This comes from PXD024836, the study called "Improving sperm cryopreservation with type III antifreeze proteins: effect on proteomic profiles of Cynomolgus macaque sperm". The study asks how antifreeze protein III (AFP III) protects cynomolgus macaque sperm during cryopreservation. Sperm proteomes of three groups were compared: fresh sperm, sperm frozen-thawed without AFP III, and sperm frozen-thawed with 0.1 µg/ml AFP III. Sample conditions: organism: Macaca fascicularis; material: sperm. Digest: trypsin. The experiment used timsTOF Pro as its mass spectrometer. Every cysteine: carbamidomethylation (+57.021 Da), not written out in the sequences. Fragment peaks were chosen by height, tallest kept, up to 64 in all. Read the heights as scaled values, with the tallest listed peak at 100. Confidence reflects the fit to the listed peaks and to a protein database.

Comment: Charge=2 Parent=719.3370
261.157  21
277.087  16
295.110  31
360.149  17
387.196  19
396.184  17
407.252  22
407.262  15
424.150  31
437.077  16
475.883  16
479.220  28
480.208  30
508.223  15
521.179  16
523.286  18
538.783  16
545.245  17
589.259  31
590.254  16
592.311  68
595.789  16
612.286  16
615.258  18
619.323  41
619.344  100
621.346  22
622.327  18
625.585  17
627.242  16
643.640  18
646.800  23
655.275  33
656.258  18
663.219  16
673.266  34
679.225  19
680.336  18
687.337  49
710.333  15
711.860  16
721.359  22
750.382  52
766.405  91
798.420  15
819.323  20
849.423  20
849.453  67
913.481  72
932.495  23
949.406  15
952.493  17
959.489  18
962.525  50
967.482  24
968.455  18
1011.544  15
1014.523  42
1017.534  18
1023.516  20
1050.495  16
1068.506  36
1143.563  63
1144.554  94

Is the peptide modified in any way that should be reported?
Yes, oxidation on M2.

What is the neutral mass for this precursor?
1436.659 Da, found by subtracting 1.00728 from the m/z and multiplying the difference by 2.

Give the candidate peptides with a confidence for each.
* FM(ox)ETFFPDFIK (0.99)

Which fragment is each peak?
[(407.262, "y3"), (619.344, "y5"), (766.405, "y6"), (913.481, "y7"), (1014.523, "y8"), (1143.563, "y9"), (295.110, "b2"), (424.150, "b3"), (819.323, "b6"), (687.337, "precursor-CH4SO(2+)"), (710.333, "precursor-H2O(2+)")]